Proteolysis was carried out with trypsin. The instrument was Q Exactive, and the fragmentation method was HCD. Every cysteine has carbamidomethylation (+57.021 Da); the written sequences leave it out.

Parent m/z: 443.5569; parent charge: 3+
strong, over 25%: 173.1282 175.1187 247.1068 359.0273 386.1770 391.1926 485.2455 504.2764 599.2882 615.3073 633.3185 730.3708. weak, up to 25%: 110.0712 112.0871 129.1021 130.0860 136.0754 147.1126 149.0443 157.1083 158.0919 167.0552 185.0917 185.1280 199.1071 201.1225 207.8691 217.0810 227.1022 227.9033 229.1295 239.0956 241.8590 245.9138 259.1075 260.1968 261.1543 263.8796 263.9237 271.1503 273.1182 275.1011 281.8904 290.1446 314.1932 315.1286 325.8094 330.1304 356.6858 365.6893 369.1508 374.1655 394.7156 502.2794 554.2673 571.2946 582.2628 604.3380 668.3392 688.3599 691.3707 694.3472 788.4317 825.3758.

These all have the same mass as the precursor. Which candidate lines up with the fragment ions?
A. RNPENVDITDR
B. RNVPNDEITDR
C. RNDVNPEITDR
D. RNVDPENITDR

Selected: C, RNDVNPEITDR. A count of matched b and y ions gives 6 for A, 7 for B, 12 for C and 7 for D.

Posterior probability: 99%
Fragment assignments: immonium R-NH3 at 112.0871; y1-H2O at 157.1083; y1-NH3 at 158.0919; y1 at 175.1187; int PE-CO at 199.1071; int TD at 217.0810; int PE at 227.1022; b2 at 271.1503; y2-NH3 at 273.1182; y2 at 290.1446; y6-H2O++ at 356.6858; y6++ at 365.6893; b3-NH3 at 369.1508; y3-NH3 at 374.1655; b3 at 386.1770; y3 at 391.1926; b4 at 485.2455; y4 at 504.2764; a5 at 571.2946; b5-NH3 at 582.2628; b5 at 599.2882; y5-H2O at 615.3073; y5 at 633.3185; y6 at 730.3708; b7 at 825.3758